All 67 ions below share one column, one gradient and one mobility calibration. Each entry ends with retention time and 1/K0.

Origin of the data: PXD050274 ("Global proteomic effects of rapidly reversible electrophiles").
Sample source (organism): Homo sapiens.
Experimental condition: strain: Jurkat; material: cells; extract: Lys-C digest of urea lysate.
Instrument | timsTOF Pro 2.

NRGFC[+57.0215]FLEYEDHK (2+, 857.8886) RT 30.0 min; 1/K0 = 1.027
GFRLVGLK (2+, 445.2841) RT 29.4 min; 1/K0 = 0.792
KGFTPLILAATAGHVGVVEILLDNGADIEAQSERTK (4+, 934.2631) RT 49.9 min; 1/K0 = 1.171
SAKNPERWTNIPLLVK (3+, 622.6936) RT 33.5 min; 1/K0 = 0.898
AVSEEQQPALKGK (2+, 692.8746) RT 16.5 min; 1/K0 = 0.932
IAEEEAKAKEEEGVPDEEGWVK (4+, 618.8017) RT 26.3 min; 1/K0 = 0.871
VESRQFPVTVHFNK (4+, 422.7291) RT 27.4 min; 1/K0 = 0.739
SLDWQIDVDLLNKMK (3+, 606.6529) RT 44.0 min; 1/K0 = 0.858
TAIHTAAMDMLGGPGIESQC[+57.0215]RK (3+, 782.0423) RT 30.3 min; 1/K0 = 0.945
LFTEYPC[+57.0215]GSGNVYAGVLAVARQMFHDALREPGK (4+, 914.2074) RT 52.4 min; 1/K0 = 1.058
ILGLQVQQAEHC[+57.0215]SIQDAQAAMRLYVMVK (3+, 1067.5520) RT 45.2 min; 1/K0 = 1.232
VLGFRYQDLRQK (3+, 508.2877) RT 27.3 min; 1/K0 = 0.767
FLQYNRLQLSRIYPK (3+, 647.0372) RT 32.5 min; 1/K0 = 0.905
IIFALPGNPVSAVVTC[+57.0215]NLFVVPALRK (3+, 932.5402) RT 52.7 min; 1/K0 = 1.099
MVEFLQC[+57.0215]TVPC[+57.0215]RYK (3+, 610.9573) RT 33.0 min; 1/K0 = 0.864
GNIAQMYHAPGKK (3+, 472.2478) RT 19.9 min; 1/K0 = 0.730
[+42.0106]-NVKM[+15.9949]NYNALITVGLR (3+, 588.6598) RT 37.1 min; 1/K0 = 0.848
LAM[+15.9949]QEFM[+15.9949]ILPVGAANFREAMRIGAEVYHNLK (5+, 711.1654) RT 48.6 min; 1/K0 = 0.914
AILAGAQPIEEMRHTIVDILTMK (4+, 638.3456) RT 51.4 min; 1/K0 = 0.814
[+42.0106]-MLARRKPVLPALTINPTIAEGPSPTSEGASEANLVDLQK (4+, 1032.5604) RT 40.8 min; 1/K0 = 0.978
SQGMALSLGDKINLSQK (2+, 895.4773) RT 32.7 min; 1/K0 = 1.139
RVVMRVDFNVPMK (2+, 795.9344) RT 31.0 min; 1/K0 = 1.049
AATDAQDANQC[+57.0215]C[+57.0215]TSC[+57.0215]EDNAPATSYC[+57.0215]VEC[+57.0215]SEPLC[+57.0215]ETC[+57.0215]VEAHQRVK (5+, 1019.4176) RT 28.2 min; 1/K0 = 1.023
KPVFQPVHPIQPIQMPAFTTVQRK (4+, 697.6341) RT 35.1 min; 1/K0 = 0.990
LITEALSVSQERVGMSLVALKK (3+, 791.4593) RT 37.9 min; 1/K0 = 1.042
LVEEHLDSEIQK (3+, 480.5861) RT 23.9 min; 1/K0 = 0.797
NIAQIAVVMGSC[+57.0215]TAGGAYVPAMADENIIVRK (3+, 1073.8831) RT 43.8 min; 1/K0 = 1.253
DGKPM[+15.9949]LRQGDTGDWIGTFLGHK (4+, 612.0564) RT 36.7 min; 1/K0 = 0.871
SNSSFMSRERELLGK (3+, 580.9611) RT 27.7 min; 1/K0 = 0.810
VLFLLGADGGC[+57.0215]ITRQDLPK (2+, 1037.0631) RT 39.8 min; 1/K0 = 1.261
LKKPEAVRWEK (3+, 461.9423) RT 18.3 min; 1/K0 = 0.767
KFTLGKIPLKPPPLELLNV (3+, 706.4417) RT 44.0 min; 1/K0 = 0.859
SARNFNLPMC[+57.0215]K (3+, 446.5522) RT 26.5 min; 1/K0 = 0.711
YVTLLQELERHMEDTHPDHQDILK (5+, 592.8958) RT 40.1 min; 1/K0 = 0.850
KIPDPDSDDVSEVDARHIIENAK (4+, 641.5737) RT 29.5 min; 1/K0 = 0.898
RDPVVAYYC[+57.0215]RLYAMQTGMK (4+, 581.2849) RT 35.4 min; 1/K0 = 0.824
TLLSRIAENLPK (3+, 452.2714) RT 37.0 min; 1/K0 = 0.717
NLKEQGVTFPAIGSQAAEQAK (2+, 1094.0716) RT 31.0 min; 1/K0 = 1.205
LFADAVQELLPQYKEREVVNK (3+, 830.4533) RT 38.5 min; 1/K0 = 0.966
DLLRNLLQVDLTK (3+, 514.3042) RT 45.1 min; 1/K0 = 0.744
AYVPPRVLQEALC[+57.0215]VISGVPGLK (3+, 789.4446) RT 51.6 min; 1/K0 = 0.984
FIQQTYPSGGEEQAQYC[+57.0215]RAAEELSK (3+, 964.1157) RT 31.2 min; 1/K0 = 1.001
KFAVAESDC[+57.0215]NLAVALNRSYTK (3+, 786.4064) RT 31.5 min; 1/K0 = 1.007
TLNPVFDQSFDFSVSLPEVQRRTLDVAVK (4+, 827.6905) RT 44.6 min; 1/K0 = 0.997
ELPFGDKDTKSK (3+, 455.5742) RT 20.6 min; 1/K0 = 0.722
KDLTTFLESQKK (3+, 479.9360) RT 27.0 min; 1/K0 = 0.760
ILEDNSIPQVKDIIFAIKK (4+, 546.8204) RT 41.2 min; 1/K0 = 0.786
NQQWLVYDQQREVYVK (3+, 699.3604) RT 31.8 min; 1/K0 = 0.922
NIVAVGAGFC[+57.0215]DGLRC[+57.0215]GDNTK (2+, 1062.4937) RT 31.8 min; 1/K0 = 1.263
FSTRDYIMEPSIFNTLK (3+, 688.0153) RT 41.4 min; 1/K0 = 0.896
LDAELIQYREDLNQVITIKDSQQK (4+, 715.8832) RT 38.1 min; 1/K0 = 0.921
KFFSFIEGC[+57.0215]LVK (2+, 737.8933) RT 39.4 min; 1/K0 = 1.005
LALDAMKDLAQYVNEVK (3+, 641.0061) RT 45.2 min; 1/K0 = 0.884
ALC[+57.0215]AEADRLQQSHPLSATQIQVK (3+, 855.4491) RT 28.9 min; 1/K0 = 0.994
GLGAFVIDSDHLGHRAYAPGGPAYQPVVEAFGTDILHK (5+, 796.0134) RT 41.6 min; 1/K0 = 1.033
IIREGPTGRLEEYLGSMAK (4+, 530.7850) RT 34.6 min; 1/K0 = 0.809
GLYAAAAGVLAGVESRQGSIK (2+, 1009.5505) RT 39.9 min; 1/K0 = 1.269
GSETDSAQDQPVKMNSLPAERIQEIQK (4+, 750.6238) RT 29.0 min; 1/K0 = 0.978
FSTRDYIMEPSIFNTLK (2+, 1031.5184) RT 41.4 min; 1/K0 = 1.173
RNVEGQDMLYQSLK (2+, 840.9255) RT 28.6 min; 1/K0 = 1.035
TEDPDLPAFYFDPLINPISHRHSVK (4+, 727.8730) RT 41.3 min; 1/K0 = 0.922
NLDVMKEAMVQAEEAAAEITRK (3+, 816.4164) RT 47.5 min; 1/K0 = 1.035
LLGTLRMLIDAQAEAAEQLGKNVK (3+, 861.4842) RT 46.0 min; 1/K0 = 1.114
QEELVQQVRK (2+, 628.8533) RT 19.4 min; 1/K0 = 0.900
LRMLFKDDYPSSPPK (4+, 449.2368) RT 28.5 min; 1/K0 = 0.798
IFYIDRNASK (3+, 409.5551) RT 25.0 min; 1/K0 = 0.715
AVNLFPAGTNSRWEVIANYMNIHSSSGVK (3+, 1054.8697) RT 42.3 min; 1/K0 = 1.207